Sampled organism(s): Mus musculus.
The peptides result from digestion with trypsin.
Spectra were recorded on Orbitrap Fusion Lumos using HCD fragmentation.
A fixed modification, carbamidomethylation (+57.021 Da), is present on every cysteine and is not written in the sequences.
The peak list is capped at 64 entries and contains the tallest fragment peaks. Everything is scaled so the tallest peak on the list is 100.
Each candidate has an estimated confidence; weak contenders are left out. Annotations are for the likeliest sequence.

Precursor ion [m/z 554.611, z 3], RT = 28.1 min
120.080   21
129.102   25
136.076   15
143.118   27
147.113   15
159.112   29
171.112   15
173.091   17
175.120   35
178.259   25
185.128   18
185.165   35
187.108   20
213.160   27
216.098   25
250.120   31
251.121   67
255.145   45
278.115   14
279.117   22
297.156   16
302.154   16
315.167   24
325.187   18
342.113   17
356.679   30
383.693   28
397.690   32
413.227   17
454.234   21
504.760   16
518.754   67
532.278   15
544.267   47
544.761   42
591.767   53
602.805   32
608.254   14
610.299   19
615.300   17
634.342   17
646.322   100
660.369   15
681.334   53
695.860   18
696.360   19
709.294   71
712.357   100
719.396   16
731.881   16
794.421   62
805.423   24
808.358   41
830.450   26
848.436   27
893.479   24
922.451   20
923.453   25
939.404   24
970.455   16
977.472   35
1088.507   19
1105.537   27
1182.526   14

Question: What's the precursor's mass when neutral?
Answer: Computed: 1660.811 Da. Method: (m/z − 1.00728) × 3.

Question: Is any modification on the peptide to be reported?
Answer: The answer is no.

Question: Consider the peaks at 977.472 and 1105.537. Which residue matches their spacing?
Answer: Difference 128.065, in line with glutamine (Q) (residue mass 128.059).

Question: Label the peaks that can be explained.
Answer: y_1-H2O+ at 129.102; y_1+ at 147.113; a_2+ at 173.091; int. SVQ-H2O at 297.156; int. SVQ at 315.167; y_9-H2O++ at 544.267; y_9-NH3++ at 544.761; y_10++ at 602.805; y_11++ at 646.322; y_12++ at 695.860; y_12++ isotope at 696.360; y_6+ at 719.396; y_7+ at 848.436; y_8+ at 977.472; y_9-NH3+ at 1088.507; y_9+ at 1105.537

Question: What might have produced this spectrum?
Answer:
1) EAAVSVQEESDLEKK (0.99)
Further peaks fit a co-eluting peptide: MFSNPDNGSPAMTHR (3+, m/z 554.58): y_1+ at 175.120; b_2+ at 279.117; y_3+ at 413.227; y_5+ at 615.300; y_6+ at 712.357; y_9+ at 970.455; y_11+ at 1182.526